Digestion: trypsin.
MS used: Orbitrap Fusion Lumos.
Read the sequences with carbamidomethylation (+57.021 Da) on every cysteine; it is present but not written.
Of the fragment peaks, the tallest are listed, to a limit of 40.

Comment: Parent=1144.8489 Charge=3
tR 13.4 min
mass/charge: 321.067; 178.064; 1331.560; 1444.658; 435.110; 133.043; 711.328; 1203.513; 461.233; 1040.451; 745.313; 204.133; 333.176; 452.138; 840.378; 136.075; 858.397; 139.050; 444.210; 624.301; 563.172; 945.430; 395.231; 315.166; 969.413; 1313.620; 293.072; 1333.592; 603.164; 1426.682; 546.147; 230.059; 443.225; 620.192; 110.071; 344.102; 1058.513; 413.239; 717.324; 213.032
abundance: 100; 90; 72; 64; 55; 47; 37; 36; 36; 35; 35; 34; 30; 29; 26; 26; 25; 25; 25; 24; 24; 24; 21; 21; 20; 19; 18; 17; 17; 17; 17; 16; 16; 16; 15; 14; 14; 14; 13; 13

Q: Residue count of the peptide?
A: It contains 30 residues.

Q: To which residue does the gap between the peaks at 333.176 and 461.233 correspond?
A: Taking the difference yields 128.057, in agreement with glutamine (Q), residue mass 128.059.

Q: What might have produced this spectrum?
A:
#1 CCNQGPTLTVIYSEDHIIGAYAEESYQEGK [very strong, 99%]

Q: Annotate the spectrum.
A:
ion	m/z
imm(H)	110.071
a1	133.043
imm(Y)	136.075
y2	204.133
a2	293.072
y3-H2O	315.166
b2	321.067
y3	333.176
int. PTLT	413.239
b3	435.110
y4-H2O	443.225
y4-NH3	444.210
y4	461.233
b4-NH3	546.147
b4	563.172
b5-NH3	603.164
b5	620.192
y5	624.301
y6	711.328
y7	840.378
y8	969.413
y9	1040.451
y10	1203.513
y12	1331.560
y26-H2O++	1426.682
y13	1444.658

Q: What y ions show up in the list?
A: y2, y3, y4, y5, y6, y7, y8, y9, y10, y12 and y13.

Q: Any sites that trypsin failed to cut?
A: No.

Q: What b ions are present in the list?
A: b2, b3, b4 and b5.

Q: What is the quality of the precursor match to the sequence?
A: From the calculated m/z, 1144.8501, an error of -1.1 ppm follows.